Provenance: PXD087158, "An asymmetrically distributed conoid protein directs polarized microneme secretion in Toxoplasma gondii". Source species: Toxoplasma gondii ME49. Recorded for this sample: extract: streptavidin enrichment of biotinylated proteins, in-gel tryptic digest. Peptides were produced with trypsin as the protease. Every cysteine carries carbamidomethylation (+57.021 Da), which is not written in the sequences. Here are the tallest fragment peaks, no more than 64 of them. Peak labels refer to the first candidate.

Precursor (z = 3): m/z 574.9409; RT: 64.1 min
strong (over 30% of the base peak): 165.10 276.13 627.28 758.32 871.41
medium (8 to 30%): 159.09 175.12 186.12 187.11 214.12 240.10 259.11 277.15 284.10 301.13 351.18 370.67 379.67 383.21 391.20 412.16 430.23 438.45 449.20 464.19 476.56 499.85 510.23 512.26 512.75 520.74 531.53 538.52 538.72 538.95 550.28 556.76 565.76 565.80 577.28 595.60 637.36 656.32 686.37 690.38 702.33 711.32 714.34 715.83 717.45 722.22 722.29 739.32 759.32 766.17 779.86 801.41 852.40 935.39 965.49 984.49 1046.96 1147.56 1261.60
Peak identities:
mz,ion
175.12,y1
383.21,y3
512.26,y4
627.28,y5
758.32,y6
379.67,y6^2+
871.41,y7
984.49,y8
1147.56,y9
1261.60,y10
276.13,b2
739.32,b5
852.40,b6
965.49,b7
370.67,y6-H2O^2+
715.83,y11-NH3^2+
779.86,y12-NH3^2+
259.11,b2-NH3
722.29,b5-NH3
711.32,a5
277.15,internal-YL
301.13,internal-WN
391.20,internal-NYL
464.19,internal-WNY
577.28,internal-WNYL
159.09,imm. W
Sequences that fit: {"FQWNYLIMDEAHR": "confident, 99%"}
PTMs: none | Formula: C79H111N21O21S | Calculated monoisotopic mass: 1721.7984 Da | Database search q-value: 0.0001 | Species: Toxoplasma gondii